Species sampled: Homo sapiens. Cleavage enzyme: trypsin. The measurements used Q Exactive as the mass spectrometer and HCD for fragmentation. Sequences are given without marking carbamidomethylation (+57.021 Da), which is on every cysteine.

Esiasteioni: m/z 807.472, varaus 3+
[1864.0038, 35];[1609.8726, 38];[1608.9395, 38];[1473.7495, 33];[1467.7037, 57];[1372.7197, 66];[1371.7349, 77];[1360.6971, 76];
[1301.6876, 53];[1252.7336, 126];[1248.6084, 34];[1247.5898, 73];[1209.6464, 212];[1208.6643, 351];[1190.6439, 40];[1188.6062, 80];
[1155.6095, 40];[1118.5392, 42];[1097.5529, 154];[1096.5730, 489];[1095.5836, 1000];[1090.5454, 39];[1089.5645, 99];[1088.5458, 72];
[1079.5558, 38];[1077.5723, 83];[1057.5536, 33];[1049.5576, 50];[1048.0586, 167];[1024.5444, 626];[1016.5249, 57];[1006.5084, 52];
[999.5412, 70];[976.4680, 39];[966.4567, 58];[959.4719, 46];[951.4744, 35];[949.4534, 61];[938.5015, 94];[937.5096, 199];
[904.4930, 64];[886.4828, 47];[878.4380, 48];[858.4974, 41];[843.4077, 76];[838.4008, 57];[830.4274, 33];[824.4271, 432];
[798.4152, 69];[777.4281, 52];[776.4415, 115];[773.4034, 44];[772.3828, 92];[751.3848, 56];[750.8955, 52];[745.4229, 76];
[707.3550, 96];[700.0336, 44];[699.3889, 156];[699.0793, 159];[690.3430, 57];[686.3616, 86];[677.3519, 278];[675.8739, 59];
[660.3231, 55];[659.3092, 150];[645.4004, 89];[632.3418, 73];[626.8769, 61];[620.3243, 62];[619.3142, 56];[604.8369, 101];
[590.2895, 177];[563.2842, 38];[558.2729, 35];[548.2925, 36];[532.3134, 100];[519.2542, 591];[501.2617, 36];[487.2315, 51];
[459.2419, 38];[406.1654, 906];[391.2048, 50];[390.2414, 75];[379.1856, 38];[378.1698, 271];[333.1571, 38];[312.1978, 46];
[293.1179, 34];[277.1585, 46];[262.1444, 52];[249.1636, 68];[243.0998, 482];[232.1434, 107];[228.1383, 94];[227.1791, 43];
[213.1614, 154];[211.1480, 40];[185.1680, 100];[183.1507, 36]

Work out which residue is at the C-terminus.
It is arginine (R).

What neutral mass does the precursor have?
In daltons, 2419.394, from (m/z − 1.00728) × 3.

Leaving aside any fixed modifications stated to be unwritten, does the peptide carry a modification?
Yes. Modification list: deamidation on N20.

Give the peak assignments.
232.1434,y2 +GR
519.2542,y5 +TAN(deam)
632.3418,y6 +L
745.4229,y7 +L
858.4974,y8 +I
1252.7336,y12
626.8769,y12++
1608.9395,y15 +PMK
886.4828,y16++ +Y
999.5412,y18++ +PE
1048.0586,y19++ +P
213.1614,b2 +IV
1095.5836,y20-H2O++
185.1680,a2

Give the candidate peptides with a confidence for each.
1. IVLPPEYPMKPPSIILLTAN(deam)GR - very likely